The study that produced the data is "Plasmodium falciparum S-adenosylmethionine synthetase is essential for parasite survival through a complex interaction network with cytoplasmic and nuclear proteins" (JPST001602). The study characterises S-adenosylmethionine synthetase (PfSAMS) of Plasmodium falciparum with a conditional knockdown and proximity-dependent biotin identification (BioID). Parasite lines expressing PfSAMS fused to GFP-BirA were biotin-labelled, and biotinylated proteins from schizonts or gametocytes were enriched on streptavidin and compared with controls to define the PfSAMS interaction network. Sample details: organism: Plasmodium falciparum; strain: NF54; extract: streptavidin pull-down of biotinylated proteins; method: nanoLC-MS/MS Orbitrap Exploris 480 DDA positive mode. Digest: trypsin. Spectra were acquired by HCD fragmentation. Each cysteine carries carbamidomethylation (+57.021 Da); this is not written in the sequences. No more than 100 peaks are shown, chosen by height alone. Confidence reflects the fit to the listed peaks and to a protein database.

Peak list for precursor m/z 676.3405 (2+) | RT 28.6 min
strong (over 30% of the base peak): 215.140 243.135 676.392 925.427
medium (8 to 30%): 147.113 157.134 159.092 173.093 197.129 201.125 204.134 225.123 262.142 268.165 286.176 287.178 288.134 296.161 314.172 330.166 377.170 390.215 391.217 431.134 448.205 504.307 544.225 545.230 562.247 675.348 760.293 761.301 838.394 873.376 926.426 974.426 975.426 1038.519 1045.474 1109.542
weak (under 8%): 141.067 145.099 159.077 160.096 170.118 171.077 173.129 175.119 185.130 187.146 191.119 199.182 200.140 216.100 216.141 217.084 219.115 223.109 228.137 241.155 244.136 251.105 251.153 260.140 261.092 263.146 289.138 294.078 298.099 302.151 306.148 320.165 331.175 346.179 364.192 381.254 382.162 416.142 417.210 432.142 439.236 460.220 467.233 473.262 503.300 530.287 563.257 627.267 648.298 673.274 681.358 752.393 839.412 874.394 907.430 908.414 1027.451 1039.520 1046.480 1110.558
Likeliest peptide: ELAISYINAN[Deamidated]DK - 99%
Molecular formula: C59H94N14O22; Mass error: -0.2 ppm; Bonds covered: 9 of 11; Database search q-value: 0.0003; Measured neutral mass: 1350.666 Da; Order taken from the database: E1-L2, Y6-I7
Annotation:
147.11 → y1
215.14 → a2
216.14 → a2 iso1
225.12 → b2-H2O
243.14 → b2
244.14 → b2 iso1
262.14 → y2
263.15 → y2 iso1
286.18 → a3
296.16 → b3-H2O
314.17 → b3
377.17 → y3
416.14 → internal NAN[Deamidated]D
448.21 → y4
562.25 → y5
838.39 → y7
907.43 → y8-H2O
908.41 → y8-NH3
925.43 → y8
926.43 → y8 iso1
1038.52 → y9
1039.52 → y9 iso1
1109.54 → y10